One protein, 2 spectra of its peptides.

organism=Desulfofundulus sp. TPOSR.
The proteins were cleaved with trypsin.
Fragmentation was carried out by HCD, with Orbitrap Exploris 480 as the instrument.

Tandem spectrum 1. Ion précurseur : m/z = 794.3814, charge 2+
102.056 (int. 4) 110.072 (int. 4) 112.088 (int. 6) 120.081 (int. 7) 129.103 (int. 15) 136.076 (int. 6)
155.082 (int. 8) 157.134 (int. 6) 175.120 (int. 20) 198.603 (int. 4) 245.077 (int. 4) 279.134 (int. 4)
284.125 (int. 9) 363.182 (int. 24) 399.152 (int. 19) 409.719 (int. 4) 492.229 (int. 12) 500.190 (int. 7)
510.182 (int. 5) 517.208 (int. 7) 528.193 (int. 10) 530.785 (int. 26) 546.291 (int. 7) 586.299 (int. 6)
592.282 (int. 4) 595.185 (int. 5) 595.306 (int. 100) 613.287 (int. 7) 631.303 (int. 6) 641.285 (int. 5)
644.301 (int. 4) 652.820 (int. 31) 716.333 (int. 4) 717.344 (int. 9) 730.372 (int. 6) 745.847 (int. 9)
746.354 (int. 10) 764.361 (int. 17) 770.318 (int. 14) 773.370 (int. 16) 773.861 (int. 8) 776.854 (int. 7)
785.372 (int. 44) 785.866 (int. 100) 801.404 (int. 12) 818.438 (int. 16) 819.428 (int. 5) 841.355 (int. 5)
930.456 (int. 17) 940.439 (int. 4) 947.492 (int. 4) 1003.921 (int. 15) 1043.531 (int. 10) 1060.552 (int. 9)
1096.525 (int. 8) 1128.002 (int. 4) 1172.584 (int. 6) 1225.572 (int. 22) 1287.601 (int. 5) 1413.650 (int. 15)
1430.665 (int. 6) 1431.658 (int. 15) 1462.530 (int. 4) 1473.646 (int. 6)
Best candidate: PGEDELEAVREMGR (prob. 99%)
Identified fragments: imm. E = 102.056, imm. R-NH3 = 112.088, b2+ = 155.082, y1+ = 175.120, int(ED) = 245.077, b3+ = 284.125, y3+ = 363.182, b4+ = 399.152, y7++ = 409.719, y4+ = 492.229, b5-H2O+ = 510.182, b5+ = 528.193, y9++ = 530.785, y10-H2O++ = 586.299, y10++ = 595.306, b11++ = 613.287, y5-NH3+ = 631.303, b6+ = 641.285, y11-NH3++ = 644.301, y11++ = 652.820, y12++ = 717.344, y6-NH3+ = 730.372, y13++ = 745.847, y13++ isotope = 746.354, b7+ = 770.318, prec-H2O++ = 785.372, prec-NH3++ = 785.866, y7-NH3+ = 801.404, y7+ = 818.438, b8+ = 841.355, y8-NH3+ = 930.456, b9+ = 940.439, y9-NH3+ = 1043.531, y9+ = 1060.552, b10+ = 1096.525, y10-NH3+ = 1172.584, b11+ = 1225.572, y11-NH3+ = 1287.601, b13+ = 1413.650, y13-NH3+ = 1473.646

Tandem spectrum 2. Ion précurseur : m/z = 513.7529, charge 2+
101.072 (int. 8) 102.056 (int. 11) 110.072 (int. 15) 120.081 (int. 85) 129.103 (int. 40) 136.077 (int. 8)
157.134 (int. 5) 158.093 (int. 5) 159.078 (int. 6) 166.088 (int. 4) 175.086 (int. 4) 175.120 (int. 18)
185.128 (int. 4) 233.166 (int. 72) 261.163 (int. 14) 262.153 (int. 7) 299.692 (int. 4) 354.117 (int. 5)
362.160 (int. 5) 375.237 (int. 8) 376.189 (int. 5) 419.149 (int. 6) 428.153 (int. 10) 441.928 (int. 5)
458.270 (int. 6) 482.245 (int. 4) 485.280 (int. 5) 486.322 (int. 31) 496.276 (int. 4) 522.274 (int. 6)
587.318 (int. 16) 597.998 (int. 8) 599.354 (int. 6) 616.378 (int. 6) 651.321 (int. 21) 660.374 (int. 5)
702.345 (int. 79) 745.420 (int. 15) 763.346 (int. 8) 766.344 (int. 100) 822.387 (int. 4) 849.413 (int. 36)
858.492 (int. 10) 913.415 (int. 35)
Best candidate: LFDEM[Oxidation]LSR (prob. 99%)
Identified fragments: imm. E = 102.056, imm. F = 120.081, y1-NH3+ = 158.093, y1+ = 175.120, a2+ = 233.166, b2+ = 261.163, y2+ = 262.153, y3+ = 375.237, b3+ = 376.189, y4+ = 522.274, y5-CH4SO+ = 587.318, y5+ = 651.321, y6-CH4SO+ = 702.345, y6+ = 766.344, y7-CH4SO+ = 849.413, y7+ = 913.415

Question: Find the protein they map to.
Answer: Flavorubredoxin (SAMN02745219_01640, A0A1M6G5M6, Desulfofundulus thermosubterraneus).

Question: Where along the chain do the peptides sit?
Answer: LFDEMLSR (54-61), PGEDELEAVREMGR (371-384).

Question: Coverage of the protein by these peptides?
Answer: Residue count: 22 covered of 390 total (6%).